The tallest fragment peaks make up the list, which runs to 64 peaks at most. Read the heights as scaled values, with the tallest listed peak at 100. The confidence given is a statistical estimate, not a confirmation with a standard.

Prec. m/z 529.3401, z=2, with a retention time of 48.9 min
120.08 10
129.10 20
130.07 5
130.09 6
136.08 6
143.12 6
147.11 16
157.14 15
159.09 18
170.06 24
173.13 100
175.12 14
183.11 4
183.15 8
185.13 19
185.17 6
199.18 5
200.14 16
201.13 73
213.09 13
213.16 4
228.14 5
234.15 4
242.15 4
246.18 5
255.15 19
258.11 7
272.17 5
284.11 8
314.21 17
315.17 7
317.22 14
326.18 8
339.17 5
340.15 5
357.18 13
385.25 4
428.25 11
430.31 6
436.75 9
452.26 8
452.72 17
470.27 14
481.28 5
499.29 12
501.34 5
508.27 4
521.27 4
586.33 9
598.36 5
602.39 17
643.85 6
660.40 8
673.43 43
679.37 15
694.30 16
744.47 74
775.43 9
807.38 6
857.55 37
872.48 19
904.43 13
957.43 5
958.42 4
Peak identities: y1+ +K at 147.11 | y2+ +V at 246.18 | y3+ +A at 317.22 | y4+ +I at 430.31 | y6+ +TA at 602.39 | y7+ +A at 673.43 | y8+ +A at 744.47 | y9+ +I at 857.55 | b2+ +SL at 201.13 | b3+ +I at 314.21 | b4+ +A at 385.25 | y1-H2O+ at 129.10 | y1-NH3+ at 130.09 | b2-H2O+ at 183.11 | a2+ at 173.13 | int(IA-CO) at 157.14 | int(IA) at 185.13 | int(AATA) at 315.17
Potential peptides:
#1 SLIAATAIAVK: firm, 99%
Chemical formula: C48H88N12O14; Share of listed intensity explained: 53%; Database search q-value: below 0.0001; Precursor neutral mass: 1056.666 Da

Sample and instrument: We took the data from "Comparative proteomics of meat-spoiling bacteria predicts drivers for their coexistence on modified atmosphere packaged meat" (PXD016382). Sample details: material: bacterial cells; medium: meat simulation medium; time: exponential growth phase. The digestion used trypsin. Fragmentation: HCD; instrument: Q Exactive HF-X.